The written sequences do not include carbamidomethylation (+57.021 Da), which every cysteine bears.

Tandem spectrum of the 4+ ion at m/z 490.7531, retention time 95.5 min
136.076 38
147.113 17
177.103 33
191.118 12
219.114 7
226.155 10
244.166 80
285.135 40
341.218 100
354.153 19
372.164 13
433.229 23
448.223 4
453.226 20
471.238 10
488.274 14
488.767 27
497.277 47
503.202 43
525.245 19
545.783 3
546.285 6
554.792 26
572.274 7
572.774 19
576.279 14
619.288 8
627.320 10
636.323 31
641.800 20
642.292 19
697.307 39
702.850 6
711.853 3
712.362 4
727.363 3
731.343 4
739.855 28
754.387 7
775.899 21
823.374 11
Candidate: GFKDQIYDIFQLLPPK, carrying a calcium ion in place of two protons (+37.947 Da) at an undetermined site [0.90]
Observed mass: 1958.983 Da
Matched peaks: 136.08 [imm. Y]; 147.11 [y1]; 177.10 [a2]; 226.16 [y2-H2O]; 244.17 [y2]; 341.22 [y3]; 448.22 [b4]; 503.20 [b8++]; 545.78 [y9-H2O++]; 546.29 [y9-NH3++]; 554.79 [y9++]; 576.28 [b5]; 627.32 [y10-H2O++]; 636.32 [y10++]; 697.31 [b11++]

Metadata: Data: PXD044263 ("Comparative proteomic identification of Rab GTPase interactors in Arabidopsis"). Origin (species): Arabidopsis thaliana. Sample details: strain: Col-0; material: roots; treatment: naphthyl acetic acid; dose: 5 µM; time: 3 days after treatment (17 days growth); medium: 0.3x Murashige and Skoog, 1% sucrose, liquid; extract: anti-GFP co-immunoprecipitation of crosslinked microsomes. The digestion used trypsin. Acquired on Q Exactive.